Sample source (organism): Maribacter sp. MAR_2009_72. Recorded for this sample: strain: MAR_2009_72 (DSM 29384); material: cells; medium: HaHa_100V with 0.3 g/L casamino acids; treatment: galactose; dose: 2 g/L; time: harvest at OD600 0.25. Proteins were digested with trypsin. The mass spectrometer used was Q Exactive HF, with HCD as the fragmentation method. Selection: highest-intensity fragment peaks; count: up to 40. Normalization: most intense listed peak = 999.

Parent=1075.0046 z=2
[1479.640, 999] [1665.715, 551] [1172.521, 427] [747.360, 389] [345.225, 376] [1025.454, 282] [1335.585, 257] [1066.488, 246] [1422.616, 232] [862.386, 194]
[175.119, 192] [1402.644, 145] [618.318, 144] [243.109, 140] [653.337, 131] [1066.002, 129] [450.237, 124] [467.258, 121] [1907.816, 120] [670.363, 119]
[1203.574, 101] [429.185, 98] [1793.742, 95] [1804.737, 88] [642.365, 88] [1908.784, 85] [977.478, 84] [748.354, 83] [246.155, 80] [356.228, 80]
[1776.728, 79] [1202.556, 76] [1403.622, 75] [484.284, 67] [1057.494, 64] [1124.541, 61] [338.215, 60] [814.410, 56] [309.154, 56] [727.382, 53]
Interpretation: KLNQWGSYFYDESADVAR, 0.99
Mods: none | Calculated mass: 2147.9912 Da | Share of listed intensity explained: 88% | Backbone bonds with an ion: 14 of 17 | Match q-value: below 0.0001
Annotation:
- y1, 175.119
- y2, 246.155
- y3, 345.225
- y6, 618.318
- y7, 747.360
- y8, 862.386
- y9, 1025.454
- y10, 1172.521
- y11, 1335.585
- y12, 1422.616
- y13, 1479.640
- y14, 1665.715
- y15, 1793.742
- y16, 1907.816
- b3, 356.228
- b4, 484.284
- b5, 670.363
- b6, 727.382
- b7, 814.410
- b8, 977.478
- b9, 1124.541
- b11, 1402.644
- y15-NH3, 1776.728
- b3-H2O, 338.215
- b4-NH3, 467.258
- b5-NH3, 653.337
- precursor-H2O++, 1066.002
- precursor-NH3++, 1066.488
- int NQ, 243.109
- int NQW, 429.185